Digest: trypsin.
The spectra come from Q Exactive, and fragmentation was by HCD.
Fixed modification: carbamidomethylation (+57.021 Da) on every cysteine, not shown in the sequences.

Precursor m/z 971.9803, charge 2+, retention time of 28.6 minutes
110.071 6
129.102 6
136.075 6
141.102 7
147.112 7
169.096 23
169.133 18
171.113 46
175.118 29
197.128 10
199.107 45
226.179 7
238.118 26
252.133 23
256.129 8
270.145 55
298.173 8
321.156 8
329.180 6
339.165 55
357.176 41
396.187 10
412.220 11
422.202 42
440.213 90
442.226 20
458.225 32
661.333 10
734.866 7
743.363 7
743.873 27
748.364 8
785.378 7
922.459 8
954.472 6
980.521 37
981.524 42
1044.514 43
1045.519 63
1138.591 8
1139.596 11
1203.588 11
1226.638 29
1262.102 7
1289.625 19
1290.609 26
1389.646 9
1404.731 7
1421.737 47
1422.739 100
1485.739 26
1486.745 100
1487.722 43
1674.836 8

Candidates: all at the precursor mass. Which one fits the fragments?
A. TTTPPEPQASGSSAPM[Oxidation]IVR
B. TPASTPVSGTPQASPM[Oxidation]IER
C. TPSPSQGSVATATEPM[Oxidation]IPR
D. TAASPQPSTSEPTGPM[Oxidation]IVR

B, sequence TPASTPVSGTPQASPM[Oxidation]IER. Count of matched b and y ions: 1 for A, 11 for B, 2 for C and 2 for D.

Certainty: 0.99
Peak labels: 440.21 -> b5-H2O | 270.15 -> b3 | 339.17 -> b4-H2O | 1421.74 -> y14-CH4SO | 171.11 -> a2 | 199.11 -> b2 | 1044.51 -> y9 | 981.52 -> y9-CH4SO iso1 | 357.18 -> b4 | 980.52 -> y9-CH4SO | 458.23 -> b5 | 175.12 -> y1 | 238.12 -> int. PAS-H2O | 1485.74 -> y14 | 252.13 -> b3-H2O | 442.23 -> int. PVSGT | 1289.63 -> y12 | 661.33 -> y5 | 298.17 -> int. TPV | 748.36 -> y6 | 256.13 -> int. PAS | 1138.59 -> y11-CH4SO | 785.38 -> y15-NH3++ | 743.36 -> y14++ | 329.18 -> a4